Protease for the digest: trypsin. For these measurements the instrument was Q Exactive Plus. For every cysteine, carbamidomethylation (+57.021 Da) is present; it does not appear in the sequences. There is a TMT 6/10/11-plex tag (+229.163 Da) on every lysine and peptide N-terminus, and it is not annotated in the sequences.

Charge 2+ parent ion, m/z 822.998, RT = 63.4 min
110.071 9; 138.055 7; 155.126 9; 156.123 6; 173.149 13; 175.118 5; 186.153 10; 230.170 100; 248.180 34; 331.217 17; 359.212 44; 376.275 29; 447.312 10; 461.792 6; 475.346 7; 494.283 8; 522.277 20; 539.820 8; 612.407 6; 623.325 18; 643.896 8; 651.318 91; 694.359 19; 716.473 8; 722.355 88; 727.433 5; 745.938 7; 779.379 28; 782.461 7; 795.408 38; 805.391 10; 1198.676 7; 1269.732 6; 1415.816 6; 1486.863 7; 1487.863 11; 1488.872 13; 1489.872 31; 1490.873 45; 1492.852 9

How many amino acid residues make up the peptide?
The peptide has 8 residues.

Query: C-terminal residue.
Lysine, symbol K.

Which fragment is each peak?
376.275: y1 +K
447.312: y2 +A
782.461: y5 +STF
643.896: y7²⁺ +KF
359.212: b1 +E
716.473: b2 +K
1198.676: b6
1269.732: b7 +A
331.217: a1
230.170: whole tag

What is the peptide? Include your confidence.
EKFSTFAK
Confidence in the match: 99%
Also possible: none close

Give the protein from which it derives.
Prostaglandin-H2 D-isomerase (PTGDS, Q9XS65), residues 161 to 168; number of other genes with the same peptide: 6.

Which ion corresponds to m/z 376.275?
Peak m/z 376.275 -> y1: the last residue (K), charge 1+.

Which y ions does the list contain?
y1, y2, y5 and y7.